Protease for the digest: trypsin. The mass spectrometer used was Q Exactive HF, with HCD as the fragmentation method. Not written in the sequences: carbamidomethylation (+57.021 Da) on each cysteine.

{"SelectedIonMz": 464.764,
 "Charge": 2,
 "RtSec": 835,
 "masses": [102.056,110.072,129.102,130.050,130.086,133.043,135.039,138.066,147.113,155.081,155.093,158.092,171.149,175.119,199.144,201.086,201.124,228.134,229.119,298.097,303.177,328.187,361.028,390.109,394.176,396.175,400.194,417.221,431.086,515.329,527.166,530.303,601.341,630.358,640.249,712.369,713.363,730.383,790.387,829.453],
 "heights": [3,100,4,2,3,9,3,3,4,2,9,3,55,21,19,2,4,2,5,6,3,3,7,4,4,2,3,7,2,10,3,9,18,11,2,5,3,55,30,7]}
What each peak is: y1 +R (175.119); y2 +Q (303.177); y3 +N (417.221); y4 +I (530.303); y5 +A (601.341); y6 +E (730.383); y7 +V (829.453); b2 +VV (199.144); b3 +E (328.187); y1-17 (158.092); y3-17 (400.194); y6-18 (712.369); y6-17 (713.363); a2 (171.149); int EA (201.086); int VE-28 (201.124); int IN (228.134); int VE (229.119); imm E (102.056)
Sequence: VVEAINQR
Match confidence: 0.99
Monoisotopic mass: 927.5138 Da
Intensity explained: 51%
Bond coverage: 7 of 7